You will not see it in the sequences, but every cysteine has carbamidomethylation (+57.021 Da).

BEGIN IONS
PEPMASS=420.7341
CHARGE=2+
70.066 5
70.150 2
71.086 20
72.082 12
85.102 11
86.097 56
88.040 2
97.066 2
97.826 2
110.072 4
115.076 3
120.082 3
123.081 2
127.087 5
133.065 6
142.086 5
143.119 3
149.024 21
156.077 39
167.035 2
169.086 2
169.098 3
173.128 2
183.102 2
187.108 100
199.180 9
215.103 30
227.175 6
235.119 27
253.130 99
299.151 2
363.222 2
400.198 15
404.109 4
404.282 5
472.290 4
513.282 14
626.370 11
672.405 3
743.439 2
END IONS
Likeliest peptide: DVILFPH
Chance of being right: 0.99
Theoretical neutral mass: 839.4541 Da | Backbone bonds with an ion: 6 of 6 | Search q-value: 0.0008 | Organism: Pseudomonas aeruginosa
Fragment assignments:
* 70.066 = imm P
* 72.082 = imm V
* 86.097 = imm L/I
* 88.040 = a1
* 110.072 = imm H
* 120.082 = imm F
* 156.077 = y1
* 187.108 = a2
* 199.180 = internal IL-CO
* 215.103 = b2
* 227.175 = internal IL
* 235.119 = y2-H2O
* 253.130 = y2
* 363.222 = y6²⁺
* 400.198 = y3
* 513.282 = y4
* 626.370 = y5

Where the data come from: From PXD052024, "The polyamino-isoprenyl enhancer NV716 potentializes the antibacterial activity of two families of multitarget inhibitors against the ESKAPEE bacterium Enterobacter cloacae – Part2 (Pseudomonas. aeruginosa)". The sample derives from Pseudomonas aeruginosa BWHPSA046. Lysate (1 mg/mL) incubated with CyC32yne 200 µM or DMSO overnight; click reaction with desthiobiotin-PEG3-azide; acetone precipitation; streptavidin enrichment; in-gel trypsin digestion; nanoLC-MS/MS on Q Exactive Plus (HCD). Proteins were cut into peptides with trypsin. Acquired on Q Exactive Plus. These are deconvoluted peaks, so an ion of higher charge, the precursor included, can appear at its 1+ m/z.